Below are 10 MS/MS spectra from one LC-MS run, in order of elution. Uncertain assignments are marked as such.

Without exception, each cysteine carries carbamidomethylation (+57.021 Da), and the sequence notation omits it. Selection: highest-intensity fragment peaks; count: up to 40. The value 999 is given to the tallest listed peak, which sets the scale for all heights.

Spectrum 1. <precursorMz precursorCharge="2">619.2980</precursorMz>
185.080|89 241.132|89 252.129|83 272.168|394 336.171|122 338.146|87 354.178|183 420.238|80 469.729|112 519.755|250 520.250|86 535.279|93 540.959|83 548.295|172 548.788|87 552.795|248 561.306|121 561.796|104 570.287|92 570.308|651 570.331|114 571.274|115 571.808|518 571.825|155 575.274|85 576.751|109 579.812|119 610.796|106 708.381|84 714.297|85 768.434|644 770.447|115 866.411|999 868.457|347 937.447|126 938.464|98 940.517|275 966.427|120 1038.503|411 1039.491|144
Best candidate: AQTAPTKTS(+79.97)PR
Est. probability: 98%
Elemental formula: C48H85N16O20P; Precursor mass error: -4.0 ppm; Residues whose order the peaks leave open: A1-Q2, P5-T6, K7-S9, P10-R11
Fragment assignments: y7 (866.411) | prec-H3PO4++ (570.308) | y7-H3PO4 (768.434) | y9 (1038.503) | y2 (272.168) | b9-H3PO4 (868.457) | y9-H3PO4 (940.517) | y9++ (519.755) | b4-H2O (354.178) | y8 (937.447) | b9 (966.427) | y5-H3PO4 (570.331) | b6 (570.287) | y8-H3PO4++ (420.238)

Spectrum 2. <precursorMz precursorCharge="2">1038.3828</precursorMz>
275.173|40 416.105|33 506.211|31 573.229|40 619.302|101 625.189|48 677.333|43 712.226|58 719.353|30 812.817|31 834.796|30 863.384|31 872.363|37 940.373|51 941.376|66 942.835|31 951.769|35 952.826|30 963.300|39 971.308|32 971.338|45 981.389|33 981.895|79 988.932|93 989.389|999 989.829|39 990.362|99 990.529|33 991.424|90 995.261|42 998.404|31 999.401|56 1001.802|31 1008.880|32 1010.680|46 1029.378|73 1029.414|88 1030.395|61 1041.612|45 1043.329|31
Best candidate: RGDS(+79.97)ESEEDEQDSEEVR
Est. probability: 55%
Alternatives: RGDSES(+79.97)EEDEQDSEEVR 35%
Fragment assignments under the best match: prec-H3PO4++ (989.389) | y5 (619.302) | y8 (991.424) | prec-H2O++ (1029.378) | b6 (712.226) | b5 (625.189) | b16-NH3++ (942.835)

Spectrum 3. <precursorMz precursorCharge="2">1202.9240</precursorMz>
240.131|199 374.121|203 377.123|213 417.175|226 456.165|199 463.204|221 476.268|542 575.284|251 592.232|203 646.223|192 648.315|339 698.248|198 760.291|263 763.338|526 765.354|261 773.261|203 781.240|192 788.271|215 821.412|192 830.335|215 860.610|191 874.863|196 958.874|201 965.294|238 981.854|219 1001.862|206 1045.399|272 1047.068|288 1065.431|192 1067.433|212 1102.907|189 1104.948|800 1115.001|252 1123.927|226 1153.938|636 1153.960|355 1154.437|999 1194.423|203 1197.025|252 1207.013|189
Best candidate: FAEDEEKSENS(+79.97)S(+79.97)EDGDITDK
Est. probability: 65%
Alternatives: FAEDEEKS(+79.97)ENS(+79.97)SEDGDITDK 15%; FAEDEEKS(+79.97)ENSS(+79.97)EDGDITDK 10%
Fragment assignments under the best match: prec-H3PO4++ isotope (1154.437) | prec-H3PO4++ (1153.938) | y4 (476.268) | y7 (763.338) | y6 (648.315) | b16++ (965.294) | b9 (1065.431)

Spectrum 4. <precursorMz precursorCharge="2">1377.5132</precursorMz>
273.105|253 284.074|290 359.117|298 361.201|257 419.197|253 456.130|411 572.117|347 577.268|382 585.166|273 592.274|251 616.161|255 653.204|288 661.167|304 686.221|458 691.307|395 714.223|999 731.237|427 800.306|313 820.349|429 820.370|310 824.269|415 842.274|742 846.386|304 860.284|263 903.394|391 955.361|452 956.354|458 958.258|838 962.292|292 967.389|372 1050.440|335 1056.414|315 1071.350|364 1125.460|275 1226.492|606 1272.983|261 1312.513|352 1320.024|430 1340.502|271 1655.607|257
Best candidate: S(+79.97)SSDDEEQLTELDEEM(+15.99)ENEICR
Est. probability: 50%
Alternatives: SS(+79.97)SDDEEQLTELDEEM(+15.99)ENEICR 20%; SSS(+79.97)DDEEQLTELDEEM(+15.99)ENEICR 15%
Fragment assignments under the best match: b8 (958.258) | y5 (691.307) | y7-CH4SO (903.394) | y4 (577.268) | y7 (967.389) | b9 (1071.350) | b5 (572.117) | y6 (820.370) | b4-H3PO4 (359.117) | y10 (1340.502) | b8-H3PO4 (860.284)

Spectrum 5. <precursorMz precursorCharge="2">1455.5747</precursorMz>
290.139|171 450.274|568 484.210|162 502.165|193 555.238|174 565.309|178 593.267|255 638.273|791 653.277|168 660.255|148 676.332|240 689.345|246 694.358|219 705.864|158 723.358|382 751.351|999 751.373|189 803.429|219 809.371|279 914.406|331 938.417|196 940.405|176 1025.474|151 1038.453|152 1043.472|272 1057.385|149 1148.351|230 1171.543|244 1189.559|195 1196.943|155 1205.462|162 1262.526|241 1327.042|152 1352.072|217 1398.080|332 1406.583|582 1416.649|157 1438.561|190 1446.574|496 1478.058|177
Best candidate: EEEIHIYQFPECDS(+79.97)DEDEDFKR
Est. probability: 90%
Elemental formula: C121H173N30O50PS; Precursor mass error: -0.9 ppm; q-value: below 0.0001; Residues whose order the peaks leave open: E1-I4, Q8-F9, P10-D15, F20-R22
Fragment assignments: b6 (751.351) | b5 (638.273) | prec-H3PO4++ (1406.583) | y3 (450.274) | prec-H2O++ (1446.574) | a6 (723.358) | b7 (914.406) | y6 (809.371) | b9-H2O (1171.543) | y5-H2O (676.332) | y5 (694.358) | y7 (938.417) | b9 (1189.559) | y4 (565.309) | y18++ (1205.462) | y18-NH3++ (1196.943) | b8-NH3 (1025.474)

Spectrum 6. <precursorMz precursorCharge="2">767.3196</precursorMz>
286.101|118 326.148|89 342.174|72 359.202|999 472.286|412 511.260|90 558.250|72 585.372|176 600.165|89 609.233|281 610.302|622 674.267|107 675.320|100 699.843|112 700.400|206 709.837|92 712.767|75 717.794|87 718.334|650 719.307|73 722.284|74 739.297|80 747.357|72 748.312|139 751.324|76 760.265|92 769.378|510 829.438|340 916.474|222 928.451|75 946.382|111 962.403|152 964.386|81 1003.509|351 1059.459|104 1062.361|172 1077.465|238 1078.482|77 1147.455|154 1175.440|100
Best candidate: SES(+79.97)FSSEDLIPSR
Est. probability: 80%
Alternatives: S(+79.97)ESFSSEDLIPSR 15%
Fragment assignments under the best match: y3 (359.202) | prec-H3PO4++ (718.334) | y11-H3PO4++ (610.302) | y4 (472.286) | y9 (1003.509) | y7 (829.438) | b10-H3PO4 (1077.465) | y8 (916.474) | y6 (700.400) | y5 (585.372) | b9 (1062.361) | a10 (1147.455) | b3-H3PO4 (286.101) | b10 (1175.440) | b5-H2O (600.165) | b9-H3PO4 (964.386) | y3-NH3 (342.174)

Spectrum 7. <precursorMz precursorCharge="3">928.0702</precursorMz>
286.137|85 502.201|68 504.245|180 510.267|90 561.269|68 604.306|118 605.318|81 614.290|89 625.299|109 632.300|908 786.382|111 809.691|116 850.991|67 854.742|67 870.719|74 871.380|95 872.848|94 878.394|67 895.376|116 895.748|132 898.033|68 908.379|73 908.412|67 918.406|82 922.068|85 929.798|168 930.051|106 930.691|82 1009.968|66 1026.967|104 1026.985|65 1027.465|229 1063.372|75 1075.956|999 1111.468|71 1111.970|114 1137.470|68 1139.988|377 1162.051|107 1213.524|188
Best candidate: GDLAFGAPGPRPPS(+79.97)PFDDPADDPEHK
Est. probability: 90%
Elemental formula: C120H173N32O43P; Precursor mass error: -6.6 ppm; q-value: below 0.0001; Residues whose order the peaks leave open: G1-L3, P8-G9, P10-D18, P19-D21, P23-K26
Fragment assignments: y19++ (1075.956) | b7 (632.300) | y21++ (1139.988) | y19-H3PO4++ isotope (1027.465) | y22++ (1213.524) | b5 (504.245) | a7 (604.306) | y20++ isotope (1111.970) | b9 (786.382) | y5 (625.299) | y19-H3PO4++ (1026.967) | b17-H2O++ (871.380) | y4 (510.267) | b7-H2O (614.290) | b3 (286.137) | prec-H2O+++ (922.068) | y20++ (1111.468) | b6 (561.269) | y8 (908.412)

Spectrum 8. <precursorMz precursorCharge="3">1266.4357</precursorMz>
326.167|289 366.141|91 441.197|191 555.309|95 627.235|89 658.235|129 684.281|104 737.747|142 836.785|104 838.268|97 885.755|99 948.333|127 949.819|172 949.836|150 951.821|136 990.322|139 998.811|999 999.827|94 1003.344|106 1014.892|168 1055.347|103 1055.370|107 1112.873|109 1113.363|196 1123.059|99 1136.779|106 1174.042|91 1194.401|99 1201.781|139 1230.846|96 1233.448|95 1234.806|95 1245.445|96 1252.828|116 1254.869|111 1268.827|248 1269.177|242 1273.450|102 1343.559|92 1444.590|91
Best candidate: FSEM(+15.99)MNNMGGDEDVDLPEVDGADDDS(+79.97)QDS(+79.97)DDEK
Est. probability: 20%
Alternatives: FSEMM(+15.99)NNMGGDEDVDLPEVDGADDDS(+79.97)QDS(+79.97)DDEK 20%; FSEMMNNM(+15.99)GGDEDVDLPEVDGADDDS(+79.97)QDS(+79.97)DDEK 15%; anything else 45%
Fragment assignments under the best match: y17++ (998.811) | internal-PEVD (441.197) | y17-H3PO4++ (949.819) | y19++ (1112.873) | y15-H3PO4++ (836.785) | y18++ (1055.347) | y15++ (885.755)

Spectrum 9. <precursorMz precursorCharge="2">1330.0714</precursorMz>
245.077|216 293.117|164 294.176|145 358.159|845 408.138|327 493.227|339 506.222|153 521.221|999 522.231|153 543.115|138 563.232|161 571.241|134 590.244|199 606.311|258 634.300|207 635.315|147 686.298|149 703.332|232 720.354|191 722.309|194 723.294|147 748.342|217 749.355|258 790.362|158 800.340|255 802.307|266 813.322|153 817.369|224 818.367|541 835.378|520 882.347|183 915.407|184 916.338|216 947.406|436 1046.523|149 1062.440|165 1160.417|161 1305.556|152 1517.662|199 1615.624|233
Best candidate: LDEYLNSPLPDEIDENS(+79.97)MEDIK
Est. probability: 90%
Elemental formula: C110H172N25O47PS; Precursor mass error: -0.5 ppm; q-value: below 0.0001; Residues whose order the peaks leave open: L1-E3, P8-I13, D14-E15, M18-K22
Fragment assignments: b4 (521.221) | b3 (358.159) | b7-NH3 (818.367) | b7 (835.378) | y8-H3PO4 (947.406) | a4 (493.227) | internal-DEY (408.138) | y6 (802.307) | a5 (606.311) | b7-H2O (817.369) | b6 (748.342) | internal-DE (245.077) | y7 (916.338) | b5 (634.300) | a6 (720.354) | b8-NH3 (915.407) | y9-H3PO4 (1062.440) | y9 (1160.417) | y5 (635.315) | internal-S(+79.97)MED (543.115)

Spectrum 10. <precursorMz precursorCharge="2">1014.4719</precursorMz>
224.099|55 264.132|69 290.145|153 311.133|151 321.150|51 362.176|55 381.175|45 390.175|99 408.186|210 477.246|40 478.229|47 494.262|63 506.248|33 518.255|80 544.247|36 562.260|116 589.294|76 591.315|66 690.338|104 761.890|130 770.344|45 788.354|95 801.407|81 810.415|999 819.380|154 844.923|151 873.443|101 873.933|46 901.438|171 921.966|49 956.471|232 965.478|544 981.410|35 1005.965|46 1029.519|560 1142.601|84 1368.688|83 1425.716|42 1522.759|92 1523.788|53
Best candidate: SPGS(+79.97)PPGPELPIETALDDR
Est. probability: 90%
Alternatives: S(+79.97)PGSPPGPELPIETALDDR 5%
Elemental formula: C84H135N22O34P; Precursor mass error: +2.2 ppm; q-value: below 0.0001; Residues whose order the peaks leave open: S1-S4, P8-E9, P11-I12, L16-D17, D18-R19
Fragment assignments under the best match: y15++ (810.415) | y9 (1029.519) | prec-H3PO4++ (965.478) | b5-H3PO4 (408.186) | b10-H3PO4 (901.438) | y7 (819.380) | y2 (290.145) | y16-H3PO4++ (844.923) | b4-H3PO4 (311.133) | y14++ (761.890) | b7-H3PO4 (562.260) | y6 (690.338) | y17-H3PO4++ (873.443) | b9-H3PO4 (788.354) | y14 (1522.759) | y10 (1142.601) | y12 (1368.688) | y15-H2O++ (801.407) | y4 (518.255) | y5 (589.294) | internal-PPGPEL (591.315) | internal-PGPEL (494.262) | b3-H2O (224.099) | y18-H3PO4++ (921.966) | internal-PPGPE (478.229) | prec-NH3++ (1005.965) | internal-PGPE (381.175) | y13 (1425.716) | b10-H2O (981.410)

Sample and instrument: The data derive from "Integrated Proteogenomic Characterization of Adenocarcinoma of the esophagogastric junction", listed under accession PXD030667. Sample species: Homo sapiens. Proteogenomic study of adenocarcinoma of the esophagogastric junction (AEG), profiling the proteome and phosphoproteome of tumor tissues and paired normal adjacent tissues from 103 untreated patients. Tumor versus normal differences and proteomic subtypes of tumors were examined. Digestion protease: trypsin. Acquisition instrument: autoflex.